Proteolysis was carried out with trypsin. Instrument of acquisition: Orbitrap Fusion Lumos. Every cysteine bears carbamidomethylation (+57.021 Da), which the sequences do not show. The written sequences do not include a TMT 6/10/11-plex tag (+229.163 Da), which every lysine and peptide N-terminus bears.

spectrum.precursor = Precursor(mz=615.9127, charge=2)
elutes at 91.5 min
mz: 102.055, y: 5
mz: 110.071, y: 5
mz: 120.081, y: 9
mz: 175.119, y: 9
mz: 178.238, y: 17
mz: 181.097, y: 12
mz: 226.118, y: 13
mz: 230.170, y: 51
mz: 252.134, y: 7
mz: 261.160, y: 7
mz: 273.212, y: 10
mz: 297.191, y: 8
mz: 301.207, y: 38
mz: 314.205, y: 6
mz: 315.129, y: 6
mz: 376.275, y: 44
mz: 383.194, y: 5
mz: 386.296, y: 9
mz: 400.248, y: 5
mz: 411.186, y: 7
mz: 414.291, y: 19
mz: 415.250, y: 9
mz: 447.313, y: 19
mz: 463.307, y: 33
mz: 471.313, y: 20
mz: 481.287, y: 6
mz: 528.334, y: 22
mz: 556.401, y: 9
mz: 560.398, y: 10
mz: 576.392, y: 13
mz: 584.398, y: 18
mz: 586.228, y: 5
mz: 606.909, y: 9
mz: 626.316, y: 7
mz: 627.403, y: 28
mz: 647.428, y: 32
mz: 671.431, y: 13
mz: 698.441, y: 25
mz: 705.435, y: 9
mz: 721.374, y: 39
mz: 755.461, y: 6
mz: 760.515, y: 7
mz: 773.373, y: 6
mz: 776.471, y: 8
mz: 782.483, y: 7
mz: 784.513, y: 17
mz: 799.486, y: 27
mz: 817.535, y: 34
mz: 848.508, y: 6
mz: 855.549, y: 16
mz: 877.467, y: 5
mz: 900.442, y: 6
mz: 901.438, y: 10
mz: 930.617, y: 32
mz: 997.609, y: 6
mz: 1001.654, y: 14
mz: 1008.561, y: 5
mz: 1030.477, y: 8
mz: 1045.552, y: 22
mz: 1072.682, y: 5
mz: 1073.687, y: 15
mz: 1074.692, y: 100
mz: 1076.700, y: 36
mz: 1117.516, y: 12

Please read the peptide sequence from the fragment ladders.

The 2+ precursor at m/z 615.9127 corresponds to a neutral mass of 1229.811 Da.

With water plus a proton (19.018) as the starting point, the y ladder from the C-terminus reads:
y1 376.275: +357.257 = K(+229.16)
y2 447.313: +71.038 = A
y3 560.398: +113.085 = L/I
y4 647.428: +87.030 = S
y5 760.515: +113.087 = L/I
y6 817.535: +57.020 = G
y7 930.617: +113.082 = L/I
From the last y ion to the intact peptide (MH+): 300.20 = A with the terminal +229.16

Here is the b series, read from the N-terminus and starting from a proton (1.007):
b1 301.207: +300.200 = A with the terminal +229.16
b2 414.291: +113.084 = L/I
b3 471.313: +57.022 = G
b4 584.398: +113.085 = L/I
b5 671.431: +87.033 = S
b6 784.513: +113.082 = L/I
b7 855.549: +71.036 = A
Gap between the last b ion and the whole peptide (MH+, less water): 357.26 = K(+229.16)

The match is AIGISLAK (calculated mass 1229.811 Da). The ladders do not distinguish L from I.

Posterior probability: 0.98
Assignments: 376.275 (y1); 447.313 (y2); 560.398 (y3); 647.428 (y4); 760.515 (y5); 817.535 (y6); 930.617 (y7); 301.207 (b1); 414.291 (b2); 471.313 (b3); 584.398 (b4); 671.431 (b5); 784.513 (b6); 855.549 (b7); 273.212 (a1); 386.296 (a2); 556.401 (a4); 606.909 (prec-H2O(2+)); 314.205 (internal ISL); 230.170 (whole tag)